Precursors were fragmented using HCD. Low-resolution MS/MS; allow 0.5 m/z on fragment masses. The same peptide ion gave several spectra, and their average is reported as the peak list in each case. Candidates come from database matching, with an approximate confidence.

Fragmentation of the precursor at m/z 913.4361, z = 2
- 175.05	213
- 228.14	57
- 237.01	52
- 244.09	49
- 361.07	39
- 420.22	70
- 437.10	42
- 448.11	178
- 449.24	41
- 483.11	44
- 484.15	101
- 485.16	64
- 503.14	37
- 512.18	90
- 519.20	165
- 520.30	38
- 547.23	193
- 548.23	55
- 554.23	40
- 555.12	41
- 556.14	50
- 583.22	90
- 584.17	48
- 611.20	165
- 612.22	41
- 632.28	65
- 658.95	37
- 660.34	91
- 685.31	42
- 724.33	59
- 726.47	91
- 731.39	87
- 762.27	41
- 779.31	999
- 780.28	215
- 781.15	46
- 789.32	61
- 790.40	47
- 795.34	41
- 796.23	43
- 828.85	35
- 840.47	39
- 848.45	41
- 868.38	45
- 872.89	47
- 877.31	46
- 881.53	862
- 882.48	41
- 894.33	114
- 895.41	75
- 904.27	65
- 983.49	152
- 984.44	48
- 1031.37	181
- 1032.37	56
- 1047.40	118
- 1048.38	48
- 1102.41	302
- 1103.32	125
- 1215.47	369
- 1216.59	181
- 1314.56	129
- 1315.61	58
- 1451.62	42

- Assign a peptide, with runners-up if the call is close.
  GLGM[Oxidation]HVIAHDPYASADR [99%]

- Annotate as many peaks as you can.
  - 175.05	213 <y1>
- 228.14	57 <b3>
- 237.01	52 <?>
- 244.09	49 <?>
- 361.07	39 <y3>
- 420.22	70 <?>
- 437.10	42 <?>
- 448.11	178 <y4>
- 449.24	41 <y4 13C>
- 483.11	44 <?>
- 484.15	101 <a5>
- 485.16	64 <?>
- 503.14	37 <?>
- 512.18	90 <b5>
- 519.20	165 <y5>
- 520.30	38 <y5 13C>
- 547.23	193 <?>
- 548.23	55 <?>
- 554.23	40 <?>
- 555.12	41 <?>
- 556.14	50 <?>
- 583.22	90 <a6>
- 584.17	48 <?>
- 611.20	165 <b6>
- 612.22	41 <b6 13C>
- 632.28	65 <?>
- 658.95	37 <?>
- 660.34	91 <?>
- 685.31	42 <?>
- 724.33	59 <b7>
- 726.47	91 <y13++>
- 731.39	87 <?>
- 762.27	41 <y7-NH3>
- 779.31	999 <y7>
- 780.28	215 <y7 13C>
- 781.15	46 <?>
- 789.32	61 <?>
- 790.40	47 <?>
- 795.34	41 <b8>
- 796.23	43 <?>
- 828.85	35 <?>
- 840.47	39 <?>
- 848.45	41 <?>
- 868.38	45 <?>
- 872.89	47 <?>
- 877.31	46 <y8-NH3>
- 881.53	862 <?>
- 882.48	41 <?>
- 894.33	114 <y8>
- 895.41	75 <y8 13C>
- 904.27	65 <?>
- 983.49	152 <?>
- 984.44	48 <?>
- 1031.37	181 <y9>
- 1032.37	56 <y9 13C>
- 1047.40	118 <b10>
- 1048.38	48 <b10 13C>
- 1102.41	302 <y10>
- 1103.32	125 <y10 13C>
- 1215.47	369 <y11>
- 1216.59	181 <y11 13C>
- 1314.56	129 <y12>
- 1315.61	58 <y12 13C>
- 1451.62	42 <y13>

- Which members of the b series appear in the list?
  b3, b5, b6, b7, b8 and b10.